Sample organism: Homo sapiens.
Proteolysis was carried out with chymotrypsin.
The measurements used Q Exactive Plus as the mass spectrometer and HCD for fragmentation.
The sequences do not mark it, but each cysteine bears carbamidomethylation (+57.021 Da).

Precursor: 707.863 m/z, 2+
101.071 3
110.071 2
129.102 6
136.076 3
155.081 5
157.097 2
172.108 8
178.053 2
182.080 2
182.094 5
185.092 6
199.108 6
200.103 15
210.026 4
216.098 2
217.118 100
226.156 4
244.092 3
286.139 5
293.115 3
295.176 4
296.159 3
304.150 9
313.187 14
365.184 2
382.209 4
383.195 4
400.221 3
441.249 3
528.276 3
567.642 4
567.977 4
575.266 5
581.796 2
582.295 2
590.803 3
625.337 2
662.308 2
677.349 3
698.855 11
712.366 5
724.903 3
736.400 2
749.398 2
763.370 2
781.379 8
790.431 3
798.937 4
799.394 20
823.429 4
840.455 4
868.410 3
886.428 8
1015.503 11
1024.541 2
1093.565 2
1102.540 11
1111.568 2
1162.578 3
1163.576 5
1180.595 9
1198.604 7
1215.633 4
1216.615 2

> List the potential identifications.
* QAISPKQSPSSSPT (99%)

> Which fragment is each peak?
* 217.12 = y_2+
* 200.10 = b_2+
* 313.19 = b_3+
* 698.86 = parent-H2O++
* 1102.54 = y_11+
* 1015.50 = y_10+
* 304.15 = y_3+
* 1180.60 = b_12-H2O+
* 172.11 = a_2+
* 1198.60 = b_12+
* 199.11 = y_2-H2O+
* 185.09 = int SP
* 575.27 = y_6+
* 182.09 = b_2-H2O+
* 286.14 = y_3-H2O+
* 382.21 = b_4-H2O+
* 823.43 = b_8-NH3+
* 383.20 = b_4-NH3+
* 840.46 = b_8+
* 295.18 = b_3-H2O+
* 226.16 = int PK
* 296.16 = b_3-NH3+
* 441.25 = int SPKQ
* 400.22 = b_4+
* 590.80 = b_12-H2O++
* 101.07 = a_1+
* 216.10 = int QS
* 157.10 = int SP-CO
* 736.40 = b_7-NH3+
* 1111.57 = b_11+
* 1024.54 = b_10+
* 1093.57 = b_11-H2O+

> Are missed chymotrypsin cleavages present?
No missed sites.

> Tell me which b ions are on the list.
b2, b3, b4, b8, b10, b11 and b12.

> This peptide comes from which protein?
Choline-phosphate cytidylyltransferase A (PCYT1A, P49585), residues 312 to 325.

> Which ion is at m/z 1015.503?
Assignment for m/z 1015.503: y_10+, i.e. the last 10 residues (PKQSPSSSPT), charge 1+.